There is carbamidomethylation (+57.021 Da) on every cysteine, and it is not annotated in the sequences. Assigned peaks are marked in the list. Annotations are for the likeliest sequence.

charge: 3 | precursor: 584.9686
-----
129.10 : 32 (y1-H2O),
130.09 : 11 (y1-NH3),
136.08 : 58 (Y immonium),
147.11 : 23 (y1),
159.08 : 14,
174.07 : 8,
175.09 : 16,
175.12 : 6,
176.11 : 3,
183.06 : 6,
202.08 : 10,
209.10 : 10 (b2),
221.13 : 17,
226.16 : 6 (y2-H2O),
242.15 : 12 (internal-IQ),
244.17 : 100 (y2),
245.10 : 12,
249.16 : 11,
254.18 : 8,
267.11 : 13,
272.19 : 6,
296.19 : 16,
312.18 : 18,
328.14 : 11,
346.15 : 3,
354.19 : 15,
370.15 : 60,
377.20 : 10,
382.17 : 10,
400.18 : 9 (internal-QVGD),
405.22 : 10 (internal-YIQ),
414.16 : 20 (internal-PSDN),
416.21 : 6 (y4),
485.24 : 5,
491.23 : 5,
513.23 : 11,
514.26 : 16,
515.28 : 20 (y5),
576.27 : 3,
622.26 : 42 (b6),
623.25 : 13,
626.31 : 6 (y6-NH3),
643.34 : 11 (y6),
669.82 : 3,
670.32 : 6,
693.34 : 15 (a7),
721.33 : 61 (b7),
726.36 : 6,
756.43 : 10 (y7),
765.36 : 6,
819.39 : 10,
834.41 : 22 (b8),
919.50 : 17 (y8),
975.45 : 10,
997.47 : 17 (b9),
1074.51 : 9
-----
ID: AHPSDNVLYIQVGDPK
Confidence in the match: confident
Molecular formula: C78H121N21O25
Calculated mass: 1751.8842 Da
Cleavages seen: 10 of 15
Residues whose order the peaks leave open: A1-H2, P3-N6, G13-D14

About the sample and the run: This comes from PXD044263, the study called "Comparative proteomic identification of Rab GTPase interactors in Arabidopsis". The sample was sourced from Arabidopsis thaliana. Recorded for this sample: strain: Col-0; material: roots; treatment: naphthyl acetic acid; dose: 5 µM; time: 3 days after treatment (17 days growth); medium: 0.3x Murashige and Skoog, 1% sucrose, liquid; extract: anti-GFP co-immunoprecipitation of crosslinked microsomes. Enzymatic digestion was performed using trypsin. The spectra were recorded on Q Exactive.